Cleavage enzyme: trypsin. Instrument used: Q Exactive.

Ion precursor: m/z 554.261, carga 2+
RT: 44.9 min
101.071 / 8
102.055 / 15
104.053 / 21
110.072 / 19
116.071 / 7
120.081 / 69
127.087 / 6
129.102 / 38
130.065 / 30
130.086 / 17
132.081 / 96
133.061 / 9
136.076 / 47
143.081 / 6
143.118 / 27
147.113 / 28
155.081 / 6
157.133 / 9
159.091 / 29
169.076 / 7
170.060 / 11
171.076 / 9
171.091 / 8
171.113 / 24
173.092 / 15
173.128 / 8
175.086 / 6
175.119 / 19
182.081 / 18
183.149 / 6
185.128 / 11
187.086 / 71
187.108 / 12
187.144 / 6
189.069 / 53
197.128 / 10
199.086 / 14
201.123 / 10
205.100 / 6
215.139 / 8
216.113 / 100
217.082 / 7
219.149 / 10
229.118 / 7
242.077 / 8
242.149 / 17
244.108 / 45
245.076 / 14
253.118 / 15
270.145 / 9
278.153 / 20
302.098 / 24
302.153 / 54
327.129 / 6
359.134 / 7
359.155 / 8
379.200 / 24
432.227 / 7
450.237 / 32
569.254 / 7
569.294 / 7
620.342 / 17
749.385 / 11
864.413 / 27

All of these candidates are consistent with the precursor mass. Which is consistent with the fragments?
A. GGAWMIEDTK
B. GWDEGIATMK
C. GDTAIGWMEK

B, GWDEGIATMK.

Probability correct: 99%
Ions assigned: 102.055 -> immonium E | 104.053 -> immonium M | 129.102 -> y1-H2O | 130.086 -> y1-NH3 | 147.113 -> y1 | 159.091 -> immonium W | 216.113 -> a2 | 242.149 -> int GIA | 244.108 -> b2 | 278.153 -> y2 | 302.098 -> int DEG | 359.134 -> b3 | 379.200 -> y3 | 432.227 -> y4-H2O | 450.237 -> y4 | 620.342 -> y6 | 749.385 -> y7 | 864.413 -> y8